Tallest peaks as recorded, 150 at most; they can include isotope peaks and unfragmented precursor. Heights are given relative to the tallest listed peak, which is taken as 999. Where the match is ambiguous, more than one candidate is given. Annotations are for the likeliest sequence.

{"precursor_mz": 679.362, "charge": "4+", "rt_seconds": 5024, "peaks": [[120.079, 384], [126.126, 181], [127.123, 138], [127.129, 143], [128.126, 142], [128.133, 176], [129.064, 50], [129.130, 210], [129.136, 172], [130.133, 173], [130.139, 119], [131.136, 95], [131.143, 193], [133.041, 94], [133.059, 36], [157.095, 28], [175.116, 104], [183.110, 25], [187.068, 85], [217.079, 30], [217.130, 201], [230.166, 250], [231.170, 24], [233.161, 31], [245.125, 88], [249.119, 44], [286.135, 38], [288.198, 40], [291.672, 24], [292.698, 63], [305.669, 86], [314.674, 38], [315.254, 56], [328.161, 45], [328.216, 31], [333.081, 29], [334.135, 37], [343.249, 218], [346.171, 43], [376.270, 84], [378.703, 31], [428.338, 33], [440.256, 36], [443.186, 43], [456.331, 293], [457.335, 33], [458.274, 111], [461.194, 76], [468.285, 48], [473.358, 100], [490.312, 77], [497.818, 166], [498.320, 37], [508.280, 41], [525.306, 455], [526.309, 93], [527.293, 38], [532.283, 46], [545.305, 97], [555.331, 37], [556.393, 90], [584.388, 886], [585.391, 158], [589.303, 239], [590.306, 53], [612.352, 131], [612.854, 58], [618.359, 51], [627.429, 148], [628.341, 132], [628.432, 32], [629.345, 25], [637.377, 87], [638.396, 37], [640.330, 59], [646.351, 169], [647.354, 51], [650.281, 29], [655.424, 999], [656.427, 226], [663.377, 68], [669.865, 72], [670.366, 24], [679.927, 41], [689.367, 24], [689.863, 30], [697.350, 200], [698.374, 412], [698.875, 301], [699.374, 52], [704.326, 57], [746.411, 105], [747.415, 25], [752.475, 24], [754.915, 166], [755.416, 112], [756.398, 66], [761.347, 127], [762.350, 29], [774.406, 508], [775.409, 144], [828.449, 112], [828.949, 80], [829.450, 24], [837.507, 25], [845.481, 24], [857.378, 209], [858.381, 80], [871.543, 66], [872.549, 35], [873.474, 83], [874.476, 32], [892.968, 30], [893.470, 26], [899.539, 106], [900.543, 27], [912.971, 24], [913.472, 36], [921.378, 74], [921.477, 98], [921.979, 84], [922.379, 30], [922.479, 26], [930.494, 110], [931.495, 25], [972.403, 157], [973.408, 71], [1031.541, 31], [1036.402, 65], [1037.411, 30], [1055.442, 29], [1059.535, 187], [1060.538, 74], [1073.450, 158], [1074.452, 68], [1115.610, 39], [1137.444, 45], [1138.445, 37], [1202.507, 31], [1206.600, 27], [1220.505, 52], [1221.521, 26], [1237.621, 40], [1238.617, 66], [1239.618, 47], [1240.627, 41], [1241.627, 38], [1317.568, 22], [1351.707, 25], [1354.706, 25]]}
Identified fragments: 376.270 (y1); 490.312 (y2); 637.377 (y3); 497.818 (y4 2+); 555.331 (y5 2+); 612.352 (y6 2+); 669.865 (y7 2+); 698.374 (y8 2+); 754.915 (y9 2+); 828.449 (y10 2+); 892.968 (y11 2+); 921.477 (y12 2+); 343.249 (b1); 458.274 (b2); 545.305 (b3); 646.351 (b4); 774.406 (b5); 873.474 (b6); 930.494 (b7); 1059.535 (b8); 1206.600 (b9); 689.367 (y8-H2O 2+); 689.863 (y8-NH3 2+); 912.971 (y12-NH3 2+); 527.293 (b3-H2O); 628.341 (b4-H2O); 756.398 (b5-H2O); 913.472 (b7-NH3); 315.254 (a1); 618.359 (a4); 746.411 (a5); 845.481 (a6); 1031.541 (a8); 286.135 (internal VGE); 334.135 (internal GEF); 120.079 (immonium F); 230.166 (intact tag); 126.126 (tag reporter); 127.123 (tag reporter); 127.129 (tag reporter); 128.126 (tag reporter); 128.133 (tag reporter); 129.130 (tag reporter); 129.136 (tag reporter); 130.133 (tag reporter); 130.139 (tag reporter); 131.136 (tag reporter); 131.143 (tag reporter); 231.170 (intact tag isotope); 498.320 (y4 2+ isotope); 612.854 (y6 2+ isotope); 629.345 (b4-H2O isotope); 647.354 (b4 isotope); 670.366 (y7 2+ isotope); 698.875 (y8 2+ isotope); 699.374 (y8 2+ 2nd isotope); 747.415 (a5 isotope); 755.416 (y9 2+ isotope); 775.409 (b5 isotope); 828.949 (y10 2+ isotope); 829.450 (y10 2+ 2nd isotope); 874.476 (b6 isotope); 893.470 (y11 2+ isotope); 921.979 (y12 2+ isotope); 922.479 (y12 2+ 2nd isotope); 931.495 (b7 isotope); 1060.538 (b8 isotope)
Top hit: [TMT6plex]-LDSTQVGEFLGDNDK[TMT6plex]FNK[TMT6plex] (99%)
PTMs: a TMT 6/10/11-plex tag on the N-terminus, a TMT 6/10/11-plex tag on K15 and a TMT 6/10/11-plex tag on K18 | Molecular formula: C112[13C]12H195N26[15N]3O38 | Backbone bonds with an ion: 17 of 17 | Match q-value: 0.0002 | Protein match: Brefeldin A-inhibited guanine nucleotide-exchange protein 1 (Arfgef1, G3X9K3) | Taxon: Mus musculus | Measured neutral mass: 2713.419 Da
Likely also present: [TMT6plex]-LLQAPFTDC[Carbamidomethyl]GDGPM[Oxidation]LR, 3+, precursor 679.33. Ions: 175.116 (y1); 288.198 (y2); 456.331 (b2); 532.283 (y4); 584.388 (b3); 589.303 (y5); 655.424 (b4); 704.326 (y6); 752.475 (b5); 761.347 (y7); 899.539 (b6); 921.378 (y8); 1036.402 (y9); 1115.610 (b8); 1137.444 (y10)

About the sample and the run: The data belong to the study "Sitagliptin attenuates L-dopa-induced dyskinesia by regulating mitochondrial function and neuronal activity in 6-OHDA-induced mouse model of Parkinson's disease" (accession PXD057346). Sampled organism(s): Mus musculus. Protein digestion was performed with trypsin. Fragment spectra were generated by HCD and measured on Orbitrap Exploris 240.